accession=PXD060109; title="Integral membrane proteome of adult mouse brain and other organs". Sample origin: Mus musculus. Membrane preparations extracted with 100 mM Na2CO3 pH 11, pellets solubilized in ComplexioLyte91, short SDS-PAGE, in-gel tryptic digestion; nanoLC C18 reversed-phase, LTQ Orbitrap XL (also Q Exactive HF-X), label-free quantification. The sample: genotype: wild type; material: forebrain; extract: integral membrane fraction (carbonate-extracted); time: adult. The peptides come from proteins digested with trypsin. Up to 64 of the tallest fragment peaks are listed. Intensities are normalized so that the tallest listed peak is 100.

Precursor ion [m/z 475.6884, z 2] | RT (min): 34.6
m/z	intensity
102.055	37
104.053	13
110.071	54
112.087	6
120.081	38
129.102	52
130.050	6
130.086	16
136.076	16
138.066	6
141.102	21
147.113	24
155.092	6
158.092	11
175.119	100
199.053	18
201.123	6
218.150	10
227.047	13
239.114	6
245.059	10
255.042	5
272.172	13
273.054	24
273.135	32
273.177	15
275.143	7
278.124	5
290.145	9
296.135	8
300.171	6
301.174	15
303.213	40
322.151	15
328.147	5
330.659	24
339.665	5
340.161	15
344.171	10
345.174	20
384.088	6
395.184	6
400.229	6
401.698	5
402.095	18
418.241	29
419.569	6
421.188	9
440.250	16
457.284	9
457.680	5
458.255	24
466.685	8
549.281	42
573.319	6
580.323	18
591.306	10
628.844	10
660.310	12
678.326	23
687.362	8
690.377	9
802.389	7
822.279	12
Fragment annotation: 147.11 [y1 +K]; 303.21 [y2 +R]; 418.24 [y3 +D]; 549.28 [y4 +M]; 275.14 [y4(2+)]; 678.33 [y5 +E]; 339.67 [y5(2+)]; 273.05 [b2 +C[Pyro-carbamidomethyl]E]; 402.10 [b3 +E]; 129.10 [y1-18]; 130.09 [y1-17]; 400.23 [y3-18]; 660.31 [y5-18]; 330.66 [y5-18(2+)]; 395.18 [y6-18(2+)]; 255.04 [b2-18]; 384.09 [b3-18]; 245.06 [a2]; 466.69 [p-18(2+)]; 102.06 [imm. E]; 104.05 [imm. M]; 112.09 [imm. R-17]
Candidate: C[Pyro-carbamidomethyl]EEMDRK
Assignment confidence: 75%